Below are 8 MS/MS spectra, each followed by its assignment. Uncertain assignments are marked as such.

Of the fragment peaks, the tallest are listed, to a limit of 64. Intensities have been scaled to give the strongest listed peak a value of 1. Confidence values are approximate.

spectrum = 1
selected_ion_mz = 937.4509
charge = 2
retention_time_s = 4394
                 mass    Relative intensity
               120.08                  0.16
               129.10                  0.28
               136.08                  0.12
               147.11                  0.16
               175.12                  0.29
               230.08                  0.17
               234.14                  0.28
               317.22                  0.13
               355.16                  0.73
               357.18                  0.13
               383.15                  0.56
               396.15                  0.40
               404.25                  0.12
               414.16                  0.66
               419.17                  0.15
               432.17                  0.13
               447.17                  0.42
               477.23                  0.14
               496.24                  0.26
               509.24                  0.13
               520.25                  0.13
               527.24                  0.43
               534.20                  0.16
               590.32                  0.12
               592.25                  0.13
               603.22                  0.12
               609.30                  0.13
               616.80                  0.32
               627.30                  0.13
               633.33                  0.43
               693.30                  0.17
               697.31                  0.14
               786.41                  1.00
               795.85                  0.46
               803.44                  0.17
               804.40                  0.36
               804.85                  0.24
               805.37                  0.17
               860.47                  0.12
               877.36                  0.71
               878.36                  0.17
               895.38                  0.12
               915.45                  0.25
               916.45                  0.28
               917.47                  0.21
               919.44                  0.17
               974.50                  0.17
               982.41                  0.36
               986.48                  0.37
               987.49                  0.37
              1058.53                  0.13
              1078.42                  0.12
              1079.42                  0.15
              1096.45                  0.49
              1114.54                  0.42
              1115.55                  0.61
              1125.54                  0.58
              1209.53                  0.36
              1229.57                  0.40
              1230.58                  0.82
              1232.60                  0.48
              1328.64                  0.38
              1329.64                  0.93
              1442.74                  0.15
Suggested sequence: DNTTIVDGAAEPSALQDR with an M+1 precursor
Est. probability: 99%
Other contenders: none
Formula: C76H125N23O32
Explained intensity: 40%
Protein: Chaperonin GroEL 2 (groEL2, Q9KLC6)
Species: Vibrio cholerae
Neutral mass: 1872.887 Da (M+1 peak)
Explained peaks: [(786.41, "y7"), (1329.64, "y13 iso1"), (1230.58, "y12 iso1"), (414.16, "b4-H2O"), (1115.55, "y11 iso1"), (527.24, "b5-H2O"), (1114.54, "y11"), (1229.57, "y12"), (1328.64, "y13"), (987.49, "y9 iso1"), (986.48, "y9"), (175.12, "y1"), (916.45, "y8 iso1"), (915.45, "y8"), (230.08, "b2"), (357.18, "int(LQD)"), (432.17, "b4"), (627.30, "b6-NH3")]

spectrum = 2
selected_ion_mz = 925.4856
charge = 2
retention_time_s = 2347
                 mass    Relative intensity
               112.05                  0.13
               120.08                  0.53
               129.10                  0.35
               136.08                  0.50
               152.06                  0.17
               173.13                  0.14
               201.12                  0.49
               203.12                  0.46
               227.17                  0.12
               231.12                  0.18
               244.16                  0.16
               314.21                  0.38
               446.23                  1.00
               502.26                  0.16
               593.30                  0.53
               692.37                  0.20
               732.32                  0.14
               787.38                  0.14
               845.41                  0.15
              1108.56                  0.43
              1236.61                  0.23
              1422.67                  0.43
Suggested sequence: SLLLGEQTSDIVFPSSR with an M+1 precursor
Est. probability: 99%
Other contenders: none
Formula: C81H133N21O28
Explained intensity: 64%
Protein: Tyrosine recombinase XerD (xerD, Q9KPE9)
Species: Vibrio cholerae
Neutral mass: 1848.957 Da (M+1 peak)
Explained peaks: [(446.23, "y4"), (120.08, "imm. F"), (593.30, "y5"), (201.12, "b2"), (1422.67, "y13"), (1108.56, "y10"), (314.21, "b3"), (1236.61, "y11"), (692.37, "y6"), (173.13, "a2"), (227.17, "int(LL)")]

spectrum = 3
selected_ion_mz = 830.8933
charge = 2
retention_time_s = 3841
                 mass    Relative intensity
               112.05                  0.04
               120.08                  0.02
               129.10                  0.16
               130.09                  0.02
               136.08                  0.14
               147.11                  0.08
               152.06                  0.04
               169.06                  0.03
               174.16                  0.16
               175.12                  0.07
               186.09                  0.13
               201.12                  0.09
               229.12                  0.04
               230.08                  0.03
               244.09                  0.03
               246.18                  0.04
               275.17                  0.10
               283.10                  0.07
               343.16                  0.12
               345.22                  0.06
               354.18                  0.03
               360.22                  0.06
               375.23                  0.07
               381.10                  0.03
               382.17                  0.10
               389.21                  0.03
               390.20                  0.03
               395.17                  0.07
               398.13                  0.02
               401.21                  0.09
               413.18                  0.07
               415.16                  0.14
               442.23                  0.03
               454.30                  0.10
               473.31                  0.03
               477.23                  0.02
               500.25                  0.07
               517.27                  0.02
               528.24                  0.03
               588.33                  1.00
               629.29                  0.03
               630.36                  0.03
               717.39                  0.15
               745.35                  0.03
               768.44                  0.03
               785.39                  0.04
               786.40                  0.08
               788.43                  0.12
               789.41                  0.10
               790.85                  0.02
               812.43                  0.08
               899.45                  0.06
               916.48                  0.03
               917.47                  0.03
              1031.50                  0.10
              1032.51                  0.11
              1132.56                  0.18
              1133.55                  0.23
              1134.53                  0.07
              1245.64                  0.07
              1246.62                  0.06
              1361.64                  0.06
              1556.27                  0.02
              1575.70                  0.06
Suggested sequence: ANNDLTDQ(+0.98)ASLQNGAK
Est. probability: 85%
Other contenders: ANNDLTDQASLQNGAK with an M+1 precursor, 10%
A deamidated peptide is hard to tell from a heavier isotope of the unmodified one.
Formula: C66H109N21O29
Explained intensity: 37%
Protein: Ubiquinol--cytochrome c reductase, cytochrome c1 (VC_0575, Q9KUE6)
Species: Vibrio cholerae
Neutral mass: 1659.772 Da
Explained peaks, assuming the first: [(1133.55, "y11"), (129.10, "y1-H2O"), (717.39, "y7"), (415.16, "b4"), (186.09, "b2"), (343.16, "int(NDL)"), (788.43, "y8"), (1032.51, "y10"), (275.17, "y3"), (201.12, "y2-NH3"), (147.11, "y1"), (283.10, "b3-NH3"), (500.25, "y5-NH3"), (1361.64, "y13"), (899.45, "y9-H2O"), (1246.62, "y12"), (917.47, "y9"), (528.24, "b5"), (169.06, "b2-NH3"), (389.21, "y4"), (630.36, "y6"), (629.29, "b6"), (398.13, "b4-NH3"), (517.27, "y5"), (130.09, "y1-NH3")]

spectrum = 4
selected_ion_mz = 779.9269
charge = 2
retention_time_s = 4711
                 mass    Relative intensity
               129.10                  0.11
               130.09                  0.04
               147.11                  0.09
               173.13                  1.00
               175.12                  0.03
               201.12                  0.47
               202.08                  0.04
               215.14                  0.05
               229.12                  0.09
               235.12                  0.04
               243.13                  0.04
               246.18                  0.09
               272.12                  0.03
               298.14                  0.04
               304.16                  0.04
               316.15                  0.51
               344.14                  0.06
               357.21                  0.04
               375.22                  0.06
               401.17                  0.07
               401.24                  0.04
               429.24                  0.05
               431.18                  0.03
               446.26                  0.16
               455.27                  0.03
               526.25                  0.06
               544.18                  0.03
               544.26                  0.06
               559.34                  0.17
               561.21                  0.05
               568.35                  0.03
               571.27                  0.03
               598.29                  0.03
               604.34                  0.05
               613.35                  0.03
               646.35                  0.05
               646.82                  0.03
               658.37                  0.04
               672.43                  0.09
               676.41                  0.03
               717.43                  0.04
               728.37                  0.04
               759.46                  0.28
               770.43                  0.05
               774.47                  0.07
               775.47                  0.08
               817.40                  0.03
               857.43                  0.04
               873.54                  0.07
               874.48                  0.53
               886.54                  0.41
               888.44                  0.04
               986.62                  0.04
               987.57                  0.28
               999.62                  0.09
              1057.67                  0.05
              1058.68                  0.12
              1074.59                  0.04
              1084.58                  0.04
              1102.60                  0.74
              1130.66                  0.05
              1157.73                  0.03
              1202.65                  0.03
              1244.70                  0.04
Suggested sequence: none found
Neutral mass: 1557.839 Da

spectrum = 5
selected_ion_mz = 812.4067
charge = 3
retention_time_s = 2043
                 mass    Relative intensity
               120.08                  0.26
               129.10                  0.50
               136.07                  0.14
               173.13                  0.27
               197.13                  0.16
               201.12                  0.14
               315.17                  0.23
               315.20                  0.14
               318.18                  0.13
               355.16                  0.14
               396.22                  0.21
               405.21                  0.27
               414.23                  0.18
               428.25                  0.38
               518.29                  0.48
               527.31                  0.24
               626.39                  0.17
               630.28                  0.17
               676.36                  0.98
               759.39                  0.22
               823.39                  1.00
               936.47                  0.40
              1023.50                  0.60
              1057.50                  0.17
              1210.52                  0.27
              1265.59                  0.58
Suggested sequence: ISAGVVVGN(+0.98)GSDIGGGASIM(+15.99)GTLSGGGK
Est. probability: 90%
Other contenders: none
Formula: C100H171N29O39S
Explained intensity: 80%
Protein: 2,3,4,5-tetrahydropyridine-2,6-dicarboxylate N-succinyltransferase (dapD, Q9KPN7)
Species: Vibrio cholerae
Neutral mass: 2434.198 Da
Explained peaks: [(823.39, "y9"), (676.36, "y8"), (1023.50, "y11"), (1265.59, "y15"), (129.10, "y1-H2O"), (518.29, "y6"), (936.47, "y10"), (428.25, "b5"), (405.21, "y5"), (173.13, "a2"), (527.31, "b6"), (315.17, "int(SAGV)"), (759.39, "y9-CH4SO"), (626.39, "b7"), (1057.50, "b12"), (201.12, "b2"), (318.18, "y4")]

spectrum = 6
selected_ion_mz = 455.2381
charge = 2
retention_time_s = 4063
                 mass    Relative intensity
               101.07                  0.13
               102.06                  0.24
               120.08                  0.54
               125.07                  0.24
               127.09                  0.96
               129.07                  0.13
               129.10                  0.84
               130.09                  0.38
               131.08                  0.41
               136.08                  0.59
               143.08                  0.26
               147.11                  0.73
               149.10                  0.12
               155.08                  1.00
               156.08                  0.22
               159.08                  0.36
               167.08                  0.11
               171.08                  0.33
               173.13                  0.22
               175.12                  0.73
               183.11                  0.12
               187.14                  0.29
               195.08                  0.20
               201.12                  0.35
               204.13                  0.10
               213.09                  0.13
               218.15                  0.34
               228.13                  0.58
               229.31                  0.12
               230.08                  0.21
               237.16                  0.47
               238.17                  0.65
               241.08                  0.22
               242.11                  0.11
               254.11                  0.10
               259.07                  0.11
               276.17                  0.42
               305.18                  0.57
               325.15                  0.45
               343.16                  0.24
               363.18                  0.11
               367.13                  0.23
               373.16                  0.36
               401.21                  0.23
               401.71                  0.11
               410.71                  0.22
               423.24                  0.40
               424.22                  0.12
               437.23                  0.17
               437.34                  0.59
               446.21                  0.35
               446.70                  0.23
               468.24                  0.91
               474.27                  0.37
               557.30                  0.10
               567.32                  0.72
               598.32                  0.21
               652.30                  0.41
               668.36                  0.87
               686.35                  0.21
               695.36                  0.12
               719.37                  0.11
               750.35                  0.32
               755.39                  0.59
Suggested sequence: (+26.02)-AGSTVYSAK
Est. probability: 90%
Other contenders: none
Explained intensity: 44%
Protein: Outer membrane protein U (ompU, P0C6Q6)
Species: Vibrio cholerae
Neutral mass: 908.462 Da
Explained peaks: [(155.08, "b2"), (127.09, "a2"), (468.24, "y4"), (668.36, "y6"), (129.10, "y1-H2O"), (147.11, "y1"), (567.32, "y5"), (755.39, "y7"), (136.08, "imm. Y"), (305.18, "y3"), (325.15, "b4-H2O"), (130.09, "y1-NH3"), (201.12, "y2-NH3"), (218.15, "y2"), (343.16, "b4"), (424.22, "b5-H2O"), (242.11, "b3")]

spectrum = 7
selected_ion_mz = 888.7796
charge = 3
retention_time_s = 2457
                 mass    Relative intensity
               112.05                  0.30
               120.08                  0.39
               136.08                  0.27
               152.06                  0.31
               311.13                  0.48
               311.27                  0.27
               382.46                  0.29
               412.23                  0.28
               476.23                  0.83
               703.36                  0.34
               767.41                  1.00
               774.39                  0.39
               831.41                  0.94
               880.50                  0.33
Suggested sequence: AM(+15.99)DVETISTGSLSLDIALGAGGLPM(+15.99)GR
Est. probability: 35%
Other contenders: none
Neutral mass: 2663.317 Da
Explained peaks: [(767.41, "y9-CH4SO"), (831.41, "y9"), (476.23, "y4"), (774.39, "y8"), (703.36, "y7"), (880.50, "y10-CH4SO"), (412.23, "y4-CH4SO")]

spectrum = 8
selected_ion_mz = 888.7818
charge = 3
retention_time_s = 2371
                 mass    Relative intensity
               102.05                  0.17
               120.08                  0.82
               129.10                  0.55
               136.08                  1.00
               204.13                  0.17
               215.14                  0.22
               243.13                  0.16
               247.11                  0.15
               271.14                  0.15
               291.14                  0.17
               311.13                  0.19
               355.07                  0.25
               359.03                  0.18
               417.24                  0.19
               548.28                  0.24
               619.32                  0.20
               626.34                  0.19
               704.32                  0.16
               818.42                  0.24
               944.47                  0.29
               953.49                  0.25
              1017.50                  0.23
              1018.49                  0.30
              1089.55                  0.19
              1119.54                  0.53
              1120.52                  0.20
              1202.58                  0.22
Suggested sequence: LEAAQLVLDQNYSVTEAAQAMNVGK with an M+1 precursor
Est. probability: 75%
Other contenders: LEAAQLVLDQN(+0.98)YSVTEAAQAMNVGK, 10%
A deamidated peptide is hard to tell from a heavier isotope of the unmodified one.
Neutral mass: 2663.324 Da (M+1 peak)
Explained peaks, assuming the first: [(136.08, "imm. Y"), (129.10, "y1-H2O"), (1119.54, "y11"), (1018.49, "y10"), (818.42, "y8"), (548.28, "y5"), (1202.58, "y23-NH3++"), (215.14, "a2"), (619.32, "y6"), (417.24, "y4"), (204.13, "y2"), (102.05, "imm. E"), (243.13, "b2"), (271.14, "int(AAQ)")]

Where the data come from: Taxon: Vibrio cholerae O1 biovar El Tor str. N16961. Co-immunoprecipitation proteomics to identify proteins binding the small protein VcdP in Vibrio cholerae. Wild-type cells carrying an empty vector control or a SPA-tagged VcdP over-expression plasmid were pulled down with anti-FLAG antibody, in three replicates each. Experimental condition: material: cell lysate immunoprecipitate; genotype: wild type with SPA-tagged vcdP over-expression plasmid; treatment: anti-FLAG pull-down; medium: LB; time: mid-log phase. Digestion protease: trypsin. Which instrument and fragmentation? Q Exactive Plus and HCD.